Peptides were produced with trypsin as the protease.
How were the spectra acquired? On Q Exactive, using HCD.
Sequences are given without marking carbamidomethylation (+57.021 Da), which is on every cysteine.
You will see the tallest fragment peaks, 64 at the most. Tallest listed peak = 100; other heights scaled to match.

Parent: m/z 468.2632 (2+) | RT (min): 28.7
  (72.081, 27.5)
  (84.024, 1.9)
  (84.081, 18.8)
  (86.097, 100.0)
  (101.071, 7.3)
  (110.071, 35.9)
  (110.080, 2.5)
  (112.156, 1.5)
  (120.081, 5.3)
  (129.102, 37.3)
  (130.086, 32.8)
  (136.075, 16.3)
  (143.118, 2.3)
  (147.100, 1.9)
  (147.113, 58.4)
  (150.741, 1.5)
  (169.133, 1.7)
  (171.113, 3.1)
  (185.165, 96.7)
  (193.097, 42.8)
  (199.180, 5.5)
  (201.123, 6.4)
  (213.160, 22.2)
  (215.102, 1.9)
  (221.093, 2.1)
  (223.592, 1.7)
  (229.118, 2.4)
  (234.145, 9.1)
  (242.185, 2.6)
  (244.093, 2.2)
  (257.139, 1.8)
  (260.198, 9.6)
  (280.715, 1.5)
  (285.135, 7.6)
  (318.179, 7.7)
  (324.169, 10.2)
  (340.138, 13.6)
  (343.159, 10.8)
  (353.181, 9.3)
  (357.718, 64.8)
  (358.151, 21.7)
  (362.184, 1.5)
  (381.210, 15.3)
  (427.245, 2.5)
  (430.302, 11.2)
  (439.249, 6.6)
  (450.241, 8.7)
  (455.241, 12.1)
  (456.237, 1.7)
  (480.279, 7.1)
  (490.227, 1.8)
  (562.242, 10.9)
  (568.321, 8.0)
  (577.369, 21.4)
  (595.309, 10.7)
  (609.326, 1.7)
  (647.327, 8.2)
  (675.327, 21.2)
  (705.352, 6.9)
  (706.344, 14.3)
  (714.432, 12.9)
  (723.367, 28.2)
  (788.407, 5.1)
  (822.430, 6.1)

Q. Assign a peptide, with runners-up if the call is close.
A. LVQDVFSK (almost certain, 99%)

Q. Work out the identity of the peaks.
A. V immonium at 72.081, K-17 immonium at 84.081, L/I immonium at 86.097, Q immonium at 101.071, F immonium at 120.081, y1-18 at 129.102, y1-17 at 130.086, y1 at 147.113, a2 at 185.165, b2 at 213.160, int DV at 215.102, y2 at 234.145, int QD at 244.093, int VQD at 343.159, y6-18^2 at 353.181, y6^2 at 362.184, y3 at 381.210, b4 at 456.237, y4 at 480.279, int QDVF at 490.227, y5 at 595.309, y6-18 at 705.352, y6-17 at 706.344, y6 at 723.367, y7 at 822.430
Another precursor seems to contribute: GYHFGLIK, 2+, precursor 467.76. Ions: b2 at 221.093, y2 at 260.198, b3 at 358.151, y4 at 430.302, b5 at 562.242, y5 at 577.369, b6 at 675.327, y6 at 714.432, b7 at 788.407